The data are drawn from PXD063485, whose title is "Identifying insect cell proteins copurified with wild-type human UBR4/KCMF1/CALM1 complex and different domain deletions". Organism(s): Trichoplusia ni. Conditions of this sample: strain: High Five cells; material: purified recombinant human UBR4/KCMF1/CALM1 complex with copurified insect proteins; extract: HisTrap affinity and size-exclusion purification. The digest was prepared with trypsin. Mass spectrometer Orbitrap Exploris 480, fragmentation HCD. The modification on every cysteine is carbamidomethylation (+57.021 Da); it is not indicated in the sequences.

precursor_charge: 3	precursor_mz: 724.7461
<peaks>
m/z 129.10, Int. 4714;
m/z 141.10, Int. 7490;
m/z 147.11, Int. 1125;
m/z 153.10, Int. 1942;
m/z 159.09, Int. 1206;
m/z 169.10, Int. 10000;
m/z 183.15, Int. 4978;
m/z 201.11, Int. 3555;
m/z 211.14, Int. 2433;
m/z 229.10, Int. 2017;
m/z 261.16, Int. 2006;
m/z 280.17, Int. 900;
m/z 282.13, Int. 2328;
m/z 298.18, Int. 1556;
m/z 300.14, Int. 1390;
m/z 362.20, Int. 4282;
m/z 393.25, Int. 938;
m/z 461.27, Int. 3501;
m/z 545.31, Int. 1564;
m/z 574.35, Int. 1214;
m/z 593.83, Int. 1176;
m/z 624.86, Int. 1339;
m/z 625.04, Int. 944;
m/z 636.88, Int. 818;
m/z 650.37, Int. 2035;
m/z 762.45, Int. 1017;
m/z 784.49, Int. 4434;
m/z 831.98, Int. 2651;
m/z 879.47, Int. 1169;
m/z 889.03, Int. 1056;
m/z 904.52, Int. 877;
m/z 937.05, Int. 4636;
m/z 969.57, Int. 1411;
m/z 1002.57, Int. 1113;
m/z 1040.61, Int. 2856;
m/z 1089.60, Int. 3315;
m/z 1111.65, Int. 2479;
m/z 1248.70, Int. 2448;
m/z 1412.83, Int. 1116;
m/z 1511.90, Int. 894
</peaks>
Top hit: APMPISITLHAAGQPLIVTNK [0.99]
Precursor mass error: +1.3 ppm
Intensity explained: 80%
Cleavages seen: 13 of 20
Organism: Trichoplusia ni
What each peak is: 129.10 y1-H2O | 141.10 a2 | 147.11 y1 | 169.10 b2 | 183.15 internal PI-CO | 201.11 internal PM-CO | 211.14 internal PI | 229.10 internal PM | 261.16 y2 | 280.17 internal PIS-H2O | 282.13 b3-H2O | 298.18 internal PIS | 300.14 b3 | 362.20 y3 | 461.27 y4 | 574.35 y5 | 624.86 y12²⁺ | 625.04 y18³⁺ | 784.49 y7 | 831.98 y16²⁺ | 937.05 y18²⁺ | 969.57 y9 | 1002.57 y19²⁺ | 1040.61 y10 | 1111.65 y11 | 1248.70 y12